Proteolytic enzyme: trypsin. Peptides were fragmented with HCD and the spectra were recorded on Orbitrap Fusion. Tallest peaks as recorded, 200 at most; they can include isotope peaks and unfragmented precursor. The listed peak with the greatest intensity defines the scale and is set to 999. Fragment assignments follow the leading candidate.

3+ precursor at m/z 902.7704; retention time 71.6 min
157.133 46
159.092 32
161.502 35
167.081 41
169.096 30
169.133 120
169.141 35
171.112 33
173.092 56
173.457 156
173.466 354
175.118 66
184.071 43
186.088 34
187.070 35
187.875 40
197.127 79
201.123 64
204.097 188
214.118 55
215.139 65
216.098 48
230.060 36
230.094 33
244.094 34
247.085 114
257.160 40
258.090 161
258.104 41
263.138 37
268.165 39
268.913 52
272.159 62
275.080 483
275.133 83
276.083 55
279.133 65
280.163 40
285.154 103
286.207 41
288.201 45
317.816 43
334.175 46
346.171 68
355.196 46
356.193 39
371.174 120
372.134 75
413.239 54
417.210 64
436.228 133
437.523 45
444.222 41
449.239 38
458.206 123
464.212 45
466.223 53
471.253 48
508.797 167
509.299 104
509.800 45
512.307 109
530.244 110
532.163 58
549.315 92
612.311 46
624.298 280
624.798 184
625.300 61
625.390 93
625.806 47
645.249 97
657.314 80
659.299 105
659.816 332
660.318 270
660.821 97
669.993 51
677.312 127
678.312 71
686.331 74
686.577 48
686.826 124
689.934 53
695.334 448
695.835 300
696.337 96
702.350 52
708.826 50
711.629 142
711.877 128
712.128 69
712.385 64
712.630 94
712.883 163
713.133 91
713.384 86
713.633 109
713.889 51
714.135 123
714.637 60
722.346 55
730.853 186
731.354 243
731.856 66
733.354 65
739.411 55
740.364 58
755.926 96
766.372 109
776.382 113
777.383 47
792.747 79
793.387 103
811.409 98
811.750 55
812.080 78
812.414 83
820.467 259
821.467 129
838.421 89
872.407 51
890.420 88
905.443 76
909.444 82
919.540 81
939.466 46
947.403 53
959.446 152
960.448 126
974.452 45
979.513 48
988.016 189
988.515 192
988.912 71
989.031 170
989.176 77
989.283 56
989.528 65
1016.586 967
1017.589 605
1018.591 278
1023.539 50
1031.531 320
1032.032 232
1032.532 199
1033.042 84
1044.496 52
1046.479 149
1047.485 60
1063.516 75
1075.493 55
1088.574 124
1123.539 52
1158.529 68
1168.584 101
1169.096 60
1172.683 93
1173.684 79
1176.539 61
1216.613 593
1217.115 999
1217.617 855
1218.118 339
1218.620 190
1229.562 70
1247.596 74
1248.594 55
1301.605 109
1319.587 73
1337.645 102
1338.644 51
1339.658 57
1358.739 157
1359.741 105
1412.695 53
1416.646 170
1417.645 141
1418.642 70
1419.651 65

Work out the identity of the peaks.
y(1)	175.118
internal GEG	244.094
a(2)	247.085
internal SAI	272.159
b(2)	275.080
b(2) isotope	276.083
internal PVSA	355.196
internal PC[+57.0215]I	371.174
b(3)	372.134
y(4)	436.228
internal PC[+57.0215]IS	458.206
y(10)++	508.797
y(10)++ isotope	509.299
y(10)++ 2nd isotope	509.800
b(4)	532.163
y(5)	549.315
b(5)	645.249
y(23)+++	811.409
y(23)+++ isotope	811.750
y(23)+++ 2nd isotope	812.080
y(23)+++ 3rd isotope	812.414
y(8)	820.467
y(8) isotope	821.467
y(9)	919.540
y(19)++	988.016
y(19)++ isotope	988.515
y(10)	1016.586
y(10) isotope	1017.589
y(10) 2nd isotope	1018.591
y(20)++	1031.531
y(20)++ isotope	1032.032
y(20)++ 2nd isotope	1032.532
y(20)++ 3rd isotope	1033.042
y(12)	1172.683
y(12) isotope	1173.684
y(23)++	1216.613
y(23)++ isotope	1217.115
y(23)++ 2nd isotope	1217.617
y(23)++ 3rd isotope	1218.118
b(23)-NH3++	1229.562
y(14)	1358.739
y(14) isotope	1359.741

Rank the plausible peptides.
NC[+57.0215]PC[+57.0215]ISPEFDKGEGVPVSAIIFGGR
Confidence: 99%